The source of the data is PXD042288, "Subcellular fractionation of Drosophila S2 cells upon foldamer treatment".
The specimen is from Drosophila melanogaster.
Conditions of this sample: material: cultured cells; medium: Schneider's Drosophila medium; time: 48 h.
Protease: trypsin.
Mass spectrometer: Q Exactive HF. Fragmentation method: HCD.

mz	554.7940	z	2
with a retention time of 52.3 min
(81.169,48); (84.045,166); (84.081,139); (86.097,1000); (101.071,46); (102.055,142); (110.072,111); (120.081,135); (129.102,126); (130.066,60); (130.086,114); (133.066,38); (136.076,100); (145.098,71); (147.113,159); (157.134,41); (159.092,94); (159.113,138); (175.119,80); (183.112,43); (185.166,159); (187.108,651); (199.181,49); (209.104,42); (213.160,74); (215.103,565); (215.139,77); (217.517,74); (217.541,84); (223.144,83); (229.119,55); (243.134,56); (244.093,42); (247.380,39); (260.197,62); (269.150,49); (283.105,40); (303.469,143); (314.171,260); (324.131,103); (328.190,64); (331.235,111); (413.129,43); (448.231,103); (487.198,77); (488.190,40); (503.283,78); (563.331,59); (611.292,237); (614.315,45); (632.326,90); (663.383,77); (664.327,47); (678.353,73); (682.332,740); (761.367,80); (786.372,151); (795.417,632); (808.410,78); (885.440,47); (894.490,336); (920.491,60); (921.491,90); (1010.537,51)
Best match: DVVIAYW[+15.9949]AR - likely
Matched peaks: 86.10 L/I immonium | 682.33 y5+ | 187.11 a2+ | 795.42 y6+ | 215.10 b2+ | 894.49 y7+ | 314.17 b3+ | 611.29 y4+ | 185.17 int. VI-CO | 448.23 y3+ | 136.08 Y immonium | 159.09 W immonium | 175.12 y1+ | 213.16 int. VI